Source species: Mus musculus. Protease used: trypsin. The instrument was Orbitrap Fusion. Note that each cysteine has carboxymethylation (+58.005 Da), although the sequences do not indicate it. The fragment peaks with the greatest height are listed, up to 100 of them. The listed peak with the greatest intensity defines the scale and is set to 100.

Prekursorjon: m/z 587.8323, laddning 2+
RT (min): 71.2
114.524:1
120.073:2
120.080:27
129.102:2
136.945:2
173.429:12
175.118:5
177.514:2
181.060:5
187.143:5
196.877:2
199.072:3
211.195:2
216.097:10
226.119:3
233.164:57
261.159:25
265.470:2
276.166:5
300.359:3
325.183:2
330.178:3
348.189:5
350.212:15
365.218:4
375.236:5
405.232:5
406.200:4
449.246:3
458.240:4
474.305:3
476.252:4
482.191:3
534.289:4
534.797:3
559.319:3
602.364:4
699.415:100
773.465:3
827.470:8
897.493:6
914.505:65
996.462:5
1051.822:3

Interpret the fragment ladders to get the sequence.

Taking the precursor at m/z 587.8323 with its charge of 2+, we get a neutral mass of 1173.650 Da.

y ladder, read from the C-terminal end, beginning with water plus a proton (19.018):
y1 175.118: +156.100 = R
y2 276.166: +101.048 = T
y3 375.236: +99.070 = V
y4 474.305: +99.069 = V
y5 602.364: +128.059 = Q
y6 699.415: +97.051 = P
y7 827.470: +128.055 = Q
y8 914.505: +87.035 = S
MH+ exceeds the last y ion by 260.15, corresponding to a gap that fits F + L/I (order open)

b fragments, read from the N-terminus, starting with one proton (1.007):
b2 261.159: +260.152 = a gap that fits F + L/I (order open)
b3 348.189: +87.030 = S
b4 476.252: +128.063 = Q

From these steps alone: {260.152}SQPQVVTR.

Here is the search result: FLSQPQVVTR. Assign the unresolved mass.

FL accounts for the 260.152 gap (calc. 260.152).
Its calculated mass is 1173.651 Da, and the precursor gives 1173.650.

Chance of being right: 99%
Fragment matches: 120.080 = imm F, 175.118 = y1, 216.097 = int. SQ, 226.119 = int. QP, 233.164 = a2, 261.159 = b2, 276.166 = y2, 330.178 = b3-H2O, 348.189 = b3, 350.212 = y6++, 375.236 = y3, 405.232 = y7-H2O++, 449.246 = y8-NH3++, 458.240 = b4-H2O, 474.305 = y4, 476.252 = b4, 602.364 = y5, 699.415 = y6, 827.470 = y7, 897.493 = y8-NH3, 914.505 = y8